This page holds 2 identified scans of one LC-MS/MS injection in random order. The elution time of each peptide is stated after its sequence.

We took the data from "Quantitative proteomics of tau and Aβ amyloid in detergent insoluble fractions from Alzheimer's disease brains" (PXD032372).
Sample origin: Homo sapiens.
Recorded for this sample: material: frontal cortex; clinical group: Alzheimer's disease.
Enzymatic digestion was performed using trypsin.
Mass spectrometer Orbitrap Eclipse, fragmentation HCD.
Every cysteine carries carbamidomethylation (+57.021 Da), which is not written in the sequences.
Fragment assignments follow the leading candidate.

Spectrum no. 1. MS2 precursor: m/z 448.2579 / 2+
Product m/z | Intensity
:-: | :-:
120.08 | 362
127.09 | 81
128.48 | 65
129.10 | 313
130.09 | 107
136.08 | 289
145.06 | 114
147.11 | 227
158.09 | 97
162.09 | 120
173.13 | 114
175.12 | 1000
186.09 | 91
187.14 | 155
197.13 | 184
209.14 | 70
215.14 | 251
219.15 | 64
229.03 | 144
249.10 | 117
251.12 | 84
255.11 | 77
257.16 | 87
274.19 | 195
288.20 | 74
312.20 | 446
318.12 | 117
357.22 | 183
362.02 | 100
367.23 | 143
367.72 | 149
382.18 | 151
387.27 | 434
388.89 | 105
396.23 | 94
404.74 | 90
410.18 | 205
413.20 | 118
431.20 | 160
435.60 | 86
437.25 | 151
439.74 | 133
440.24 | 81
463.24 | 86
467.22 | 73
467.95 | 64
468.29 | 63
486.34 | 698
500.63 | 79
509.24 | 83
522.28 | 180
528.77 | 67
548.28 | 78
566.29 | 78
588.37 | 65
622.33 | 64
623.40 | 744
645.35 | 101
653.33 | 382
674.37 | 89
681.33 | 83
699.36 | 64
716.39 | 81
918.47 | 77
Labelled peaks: b2 at 145.06, y1-NH3 at 158.09, y1 at 175.12, internal GQ at 186.09, b3-H2O at 255.11, y2-NH3 at 257.16, y2 at 274.19, y5++ at 312.20, y6-NH3++ at 367.72, a4 at 382.18, y3 at 387.27, y7-NH3++ at 396.23, y7++ at 404.74, b4 at 410.18, precursor-NH3++ at 439.74, y4 at 486.34, b5 at 509.24, b6 at 622.33, y5 at 623.40
Sequence: SGQHVIVR [secure, 99%]
RT (min): 39.0

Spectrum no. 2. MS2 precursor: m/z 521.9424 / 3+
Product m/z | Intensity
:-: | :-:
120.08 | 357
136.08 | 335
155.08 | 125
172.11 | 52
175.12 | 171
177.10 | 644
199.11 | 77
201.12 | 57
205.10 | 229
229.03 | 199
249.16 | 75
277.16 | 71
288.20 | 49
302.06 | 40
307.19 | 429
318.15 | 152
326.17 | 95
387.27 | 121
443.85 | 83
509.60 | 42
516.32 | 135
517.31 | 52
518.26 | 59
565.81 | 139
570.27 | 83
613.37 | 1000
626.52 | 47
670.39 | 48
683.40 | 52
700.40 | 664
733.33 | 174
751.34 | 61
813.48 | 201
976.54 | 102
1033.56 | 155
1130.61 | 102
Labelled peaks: imm F at 120.08, imm Y at 136.08, internal PG at 155.08, y1 at 175.12, a2 at 177.10, internal TP at 199.11, internal LS at 201.12, b2 at 205.10, y2 at 288.20, y5++ at 307.19, internal PGY at 318.15, internal PEV at 326.17, y3 at 387.27, y4 at 516.32, internal PGYLS at 518.26, y10++ at 565.81, b7-H2O at 570.27, y5 at 613.37, y6 at 700.40, b8-H2O at 733.33, b8 at 751.34, y7 at 813.48, y8 at 976.54, y9 at 1033.56, y10 at 1130.61
Sequence: GFAGTPGYLSPEVLR [secure, 99%]
RT (min): 83.5